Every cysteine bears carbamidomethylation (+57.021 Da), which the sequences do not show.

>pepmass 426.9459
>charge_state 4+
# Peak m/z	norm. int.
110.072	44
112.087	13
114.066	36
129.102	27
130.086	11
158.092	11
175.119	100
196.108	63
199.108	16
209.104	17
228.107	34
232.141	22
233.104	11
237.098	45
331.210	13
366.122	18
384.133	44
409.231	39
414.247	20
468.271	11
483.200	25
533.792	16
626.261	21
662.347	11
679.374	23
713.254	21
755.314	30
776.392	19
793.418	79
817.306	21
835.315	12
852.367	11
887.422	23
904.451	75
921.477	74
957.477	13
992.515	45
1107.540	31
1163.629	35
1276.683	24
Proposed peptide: (+27.99)-AHM(+15.99)VDDAQNNRPHR
Probability correct: 90%
Other contenders: none
Modified residues: formylation on the N-terminus and oxidation on M3; Chemical formula: C67H105N27O24S; Calculated mass: 1703.7546 Da; Intensity explained: 61%; Backbone bonds with an ion: 10 of 13; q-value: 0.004
Assignments:
110.072 → immonium H
112.087 → immonium R-NH3
158.092 → y_1-NH3
175.119 → y_1
209.104 → a_2
237.098 → b_2
366.122 → b_3-H2O
384.133 → b_3
409.231 → y_3
483.200 → b_4
662.347 → y_5-NH3
679.374 → y_5
713.254 → b_6
776.392 → y_6-NH3
793.418 → y_6
904.451 → y_7-NH3
921.477 → y_7
992.515 → y_8
1107.540 → y_9

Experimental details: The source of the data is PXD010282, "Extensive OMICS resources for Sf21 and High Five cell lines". Species in the dataset: Spodoptera frugiperda and Trichoplusia ni. Enzyme used for proteolysis: trypsin. Peaks come from MaxQuant's processed lists, in which most multiply charged fragments are given as 1+.